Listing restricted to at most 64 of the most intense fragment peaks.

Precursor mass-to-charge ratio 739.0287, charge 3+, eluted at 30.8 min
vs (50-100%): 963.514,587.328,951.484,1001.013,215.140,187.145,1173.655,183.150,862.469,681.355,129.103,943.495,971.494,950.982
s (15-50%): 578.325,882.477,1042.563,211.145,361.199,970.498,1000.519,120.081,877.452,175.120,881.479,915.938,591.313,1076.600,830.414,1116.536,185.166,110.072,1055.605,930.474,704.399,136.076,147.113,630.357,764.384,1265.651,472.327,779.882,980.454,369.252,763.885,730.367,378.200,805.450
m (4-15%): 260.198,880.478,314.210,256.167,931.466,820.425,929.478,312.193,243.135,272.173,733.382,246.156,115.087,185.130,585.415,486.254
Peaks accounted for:
175.120,y1 +R
246.156,y2 +A
472.327,y4 +LI
585.415,y5 +L
1055.605,y9
779.882,y14 2+
830.414,y15 2+ +T
915.938,y18 2+ +GGG
980.454,y19 2+ +E
256.167,b3 +AAI
115.087,a2
110.072,immonium H
120.081,immonium F
Ranked matches:
1. AAIEGGGTGSDEDGEFHLLIAR (prob. 90%)
Molecular formula: C94H147N27O35 | Theoretical neutral mass: 2214.0553 Da | Precursor mass error: +4.1 ppm | Explained intensity: 13% | Bonds covered: 9 of 21 | Precursor neutral mass: 2214.064 Da

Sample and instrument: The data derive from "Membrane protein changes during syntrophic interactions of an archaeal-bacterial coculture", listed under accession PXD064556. The study's record names Nitratidesulfovibrio vulgaris str. Hildenborough and Methanococcus maripaludis S2. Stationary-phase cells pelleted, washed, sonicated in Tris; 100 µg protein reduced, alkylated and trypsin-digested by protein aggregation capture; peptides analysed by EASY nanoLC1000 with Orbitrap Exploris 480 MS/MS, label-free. Experimental condition: material: whole cells; medium: CCMA medium, anaerobic, 37 °C; time: stationary phase. Protease for the digest: trypsin. Data were collected with HCD fragmentation on Orbitrap Exploris 480.